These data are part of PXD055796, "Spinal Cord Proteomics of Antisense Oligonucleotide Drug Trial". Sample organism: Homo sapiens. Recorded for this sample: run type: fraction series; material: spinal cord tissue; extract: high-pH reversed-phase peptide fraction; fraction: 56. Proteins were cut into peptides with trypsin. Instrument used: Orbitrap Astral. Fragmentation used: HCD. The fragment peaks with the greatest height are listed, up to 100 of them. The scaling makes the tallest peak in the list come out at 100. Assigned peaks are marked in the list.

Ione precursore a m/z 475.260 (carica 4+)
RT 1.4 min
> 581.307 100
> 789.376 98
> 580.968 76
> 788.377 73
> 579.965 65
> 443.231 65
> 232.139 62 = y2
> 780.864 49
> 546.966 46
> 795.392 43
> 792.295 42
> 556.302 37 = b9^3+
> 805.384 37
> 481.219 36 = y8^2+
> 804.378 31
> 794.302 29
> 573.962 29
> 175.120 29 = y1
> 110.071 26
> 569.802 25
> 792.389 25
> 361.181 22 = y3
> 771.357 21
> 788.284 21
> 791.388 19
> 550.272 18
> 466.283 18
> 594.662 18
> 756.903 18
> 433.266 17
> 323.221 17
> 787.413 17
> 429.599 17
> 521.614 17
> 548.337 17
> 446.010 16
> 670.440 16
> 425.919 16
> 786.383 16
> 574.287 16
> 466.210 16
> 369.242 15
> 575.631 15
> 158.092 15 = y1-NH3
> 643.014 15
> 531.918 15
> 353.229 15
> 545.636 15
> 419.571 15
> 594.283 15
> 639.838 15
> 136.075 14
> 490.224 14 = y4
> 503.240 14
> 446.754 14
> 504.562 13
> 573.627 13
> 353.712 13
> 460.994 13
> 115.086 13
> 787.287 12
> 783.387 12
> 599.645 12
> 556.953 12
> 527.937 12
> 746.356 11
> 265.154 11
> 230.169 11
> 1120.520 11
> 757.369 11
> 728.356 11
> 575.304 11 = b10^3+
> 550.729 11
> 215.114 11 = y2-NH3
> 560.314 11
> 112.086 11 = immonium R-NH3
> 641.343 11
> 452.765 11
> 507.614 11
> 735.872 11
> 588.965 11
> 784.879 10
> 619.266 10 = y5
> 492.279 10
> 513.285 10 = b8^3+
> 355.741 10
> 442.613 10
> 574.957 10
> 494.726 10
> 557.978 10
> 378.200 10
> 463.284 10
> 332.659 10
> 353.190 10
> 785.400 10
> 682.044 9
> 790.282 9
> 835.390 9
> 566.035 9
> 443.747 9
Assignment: (tmtpro)-K(tmtpro)AEGEREEEGR
Confidence: fairly high, 90%
Explained intensity: 13%
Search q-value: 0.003
Protein match: Microtubule-associated protein 1A (MAP1A, P78559)
Position in protein: 1911-1921
Measured neutral mass: 1897.011 Da
Order not fixed by the main ion series: K1-E3, G4-R6